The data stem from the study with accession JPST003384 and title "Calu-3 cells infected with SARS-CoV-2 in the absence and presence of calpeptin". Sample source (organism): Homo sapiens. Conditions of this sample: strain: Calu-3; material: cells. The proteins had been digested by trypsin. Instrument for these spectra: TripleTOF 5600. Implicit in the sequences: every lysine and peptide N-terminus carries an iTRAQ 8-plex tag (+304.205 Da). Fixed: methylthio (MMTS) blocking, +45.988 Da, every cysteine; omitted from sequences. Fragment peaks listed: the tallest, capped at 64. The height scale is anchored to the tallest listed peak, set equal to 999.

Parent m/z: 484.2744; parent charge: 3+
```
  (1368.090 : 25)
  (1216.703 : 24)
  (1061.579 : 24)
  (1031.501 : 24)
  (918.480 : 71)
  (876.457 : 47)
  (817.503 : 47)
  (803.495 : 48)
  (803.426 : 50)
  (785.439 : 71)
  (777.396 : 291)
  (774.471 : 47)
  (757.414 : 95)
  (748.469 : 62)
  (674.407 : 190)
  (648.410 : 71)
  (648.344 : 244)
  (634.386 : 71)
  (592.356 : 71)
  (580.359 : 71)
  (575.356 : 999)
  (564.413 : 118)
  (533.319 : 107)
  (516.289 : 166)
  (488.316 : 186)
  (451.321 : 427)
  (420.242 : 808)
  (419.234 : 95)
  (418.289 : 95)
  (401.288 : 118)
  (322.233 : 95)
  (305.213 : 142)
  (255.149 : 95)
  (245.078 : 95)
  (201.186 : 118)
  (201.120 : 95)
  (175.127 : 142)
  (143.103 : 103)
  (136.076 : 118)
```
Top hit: DIDEVSSLLR 99%
Modifications: only the fixed ones; Monoisotopic mass: 1449.7982 Da; Share of listed intensity explained: 63%; Bonds covered: 7 of 9; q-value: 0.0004; Protein's organism: Homo sapiens
Assigned peaks:
```
  (1368.090 : 25) ?
  (1216.703 : 24) ?
  (1061.579 : 24) ?
  (1031.501 : 24) ?
  (918.480 : 71) y8+
  (876.457 : 47) b5+
  (817.503 : 47) ?
  (803.495 : 48) ?
  (803.426 : 50) ?
  (785.439 : 71) y7-H2O+
  (777.396 : 291) b4+
  (774.471 : 47) ?
  (757.414 : 95) ?
  (748.469 : 62) ?
  (674.407 : 190) y6+
  (648.410 : 71) ?
  (648.344 : 244) b3+
  (634.386 : 71) ?
  (592.356 : 71) ?
  (580.359 : 71) ?
  (575.356 : 999) y5+
  (564.413 : 118) ?
  (533.319 : 107) b2+
  (516.289 : 166) y9++
  (488.316 : 186) y4+
  (451.321 : 427) ?
  (420.242 : 808) b1+
  (419.234 : 95) ?
  (418.289 : 95) ?
  (401.288 : 118) y3+
  (322.233 : 95) ?
  (305.213 : 142) whole tag
  (255.149 : 95) ?
  (245.078 : 95) int. DE
  (201.186 : 118) ?
  (201.120 : 95) int. SL
  (175.127 : 142) ?
  (143.103 : 103) ?
  (136.076 : 118) ?
```